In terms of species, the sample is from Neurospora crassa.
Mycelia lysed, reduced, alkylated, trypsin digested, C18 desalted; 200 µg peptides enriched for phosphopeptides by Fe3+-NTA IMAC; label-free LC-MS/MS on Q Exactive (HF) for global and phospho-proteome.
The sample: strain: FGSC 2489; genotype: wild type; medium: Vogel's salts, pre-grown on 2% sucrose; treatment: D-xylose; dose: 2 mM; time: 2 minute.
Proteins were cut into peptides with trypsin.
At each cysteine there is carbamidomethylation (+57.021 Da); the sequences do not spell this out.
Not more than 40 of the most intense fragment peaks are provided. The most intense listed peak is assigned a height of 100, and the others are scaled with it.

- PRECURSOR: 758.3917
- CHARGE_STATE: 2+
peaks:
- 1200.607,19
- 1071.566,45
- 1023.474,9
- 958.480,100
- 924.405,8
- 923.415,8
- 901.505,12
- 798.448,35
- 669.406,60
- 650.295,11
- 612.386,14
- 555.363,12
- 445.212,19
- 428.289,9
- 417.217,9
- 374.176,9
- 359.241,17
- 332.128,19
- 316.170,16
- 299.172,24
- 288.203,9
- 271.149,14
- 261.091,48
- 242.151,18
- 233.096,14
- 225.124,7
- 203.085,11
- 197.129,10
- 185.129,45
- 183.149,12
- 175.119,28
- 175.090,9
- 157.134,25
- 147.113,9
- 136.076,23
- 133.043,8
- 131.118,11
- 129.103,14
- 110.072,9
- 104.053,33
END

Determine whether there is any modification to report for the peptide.
No, none to report.

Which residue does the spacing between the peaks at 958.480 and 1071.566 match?
For a gap of 113.086, the match is leucine or isoleucine (L/I), with residue mass 113.084.

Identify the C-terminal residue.
Residue: arginine (R).

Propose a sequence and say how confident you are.
LAMEICEGGPVAIR
Estimated probability: 0.90

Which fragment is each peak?
104.053 imm(M), 133.043 imm(C(cam)), 157.134 a2, 175.090 internal AM-CO, 175.119 y1, 185.129 b2, 197.129 internal PV, 203.085 internal AM, 233.096 internal ME-CO, 261.091 internal ME, 288.203 y2, 316.170 b3, 332.128 internal AME, 359.241 y3, 374.176 internal MEI, 417.217 a4, 445.212 b4, 555.363 y5, 612.386 y6, 669.406 y7, 798.448 y8, 958.480 y9, 1071.566 y10, 1200.607 y11

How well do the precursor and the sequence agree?
The calculated m/z is 758.3865, so the error is +6.8 ppm.

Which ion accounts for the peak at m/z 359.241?
m/z 359.241 = y3; the last 3 residues (AIR), charge 1+.